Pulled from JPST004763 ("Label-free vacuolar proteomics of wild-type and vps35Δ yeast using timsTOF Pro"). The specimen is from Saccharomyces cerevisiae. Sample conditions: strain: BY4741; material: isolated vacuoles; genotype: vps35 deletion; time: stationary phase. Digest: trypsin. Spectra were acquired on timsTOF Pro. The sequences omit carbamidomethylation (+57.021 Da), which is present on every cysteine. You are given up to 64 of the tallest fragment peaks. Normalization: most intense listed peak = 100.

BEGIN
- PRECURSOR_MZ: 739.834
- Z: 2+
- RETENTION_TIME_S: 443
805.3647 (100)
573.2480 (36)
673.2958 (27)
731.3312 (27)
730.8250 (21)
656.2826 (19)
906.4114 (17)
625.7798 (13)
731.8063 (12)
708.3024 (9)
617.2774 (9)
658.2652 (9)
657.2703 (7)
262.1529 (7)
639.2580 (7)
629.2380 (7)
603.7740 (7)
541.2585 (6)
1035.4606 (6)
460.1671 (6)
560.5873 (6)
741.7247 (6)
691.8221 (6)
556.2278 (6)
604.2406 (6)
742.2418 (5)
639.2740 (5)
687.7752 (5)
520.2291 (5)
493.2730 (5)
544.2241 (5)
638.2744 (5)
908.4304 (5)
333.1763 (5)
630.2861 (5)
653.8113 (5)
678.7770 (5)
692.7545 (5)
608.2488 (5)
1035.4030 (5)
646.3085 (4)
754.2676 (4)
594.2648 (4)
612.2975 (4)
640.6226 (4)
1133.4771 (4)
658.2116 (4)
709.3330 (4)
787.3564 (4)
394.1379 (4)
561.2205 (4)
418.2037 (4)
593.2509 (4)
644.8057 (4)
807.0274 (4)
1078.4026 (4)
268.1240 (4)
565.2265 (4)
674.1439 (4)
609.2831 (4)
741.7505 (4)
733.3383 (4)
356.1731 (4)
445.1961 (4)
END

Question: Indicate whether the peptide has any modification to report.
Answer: Nope.

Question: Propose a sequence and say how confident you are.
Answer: LDSQETPSTEESR (99%)

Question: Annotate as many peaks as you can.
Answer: 262.1529 -> y2; 445.1961 -> y8-NH3 2+; 460.1671 -> internal-DSQE; 520.2291 -> y4; 544.2241 -> internal-PSTEE; 556.2278 -> b5-NH3; 573.2480 -> b5; 617.2774 -> y11-NH3 2+; 625.7798 -> y11 2+; 656.2826 -> b6-H2O; 657.2703 -> b6-NH3; 708.3024 -> y6; 730.8250 -> prec-H2O 2+; 731.3312 -> prec-NH3 2+; 787.3564 -> y7-H2O; 805.3647 -> y7; 906.4114 -> y8; 1035.4606 -> y9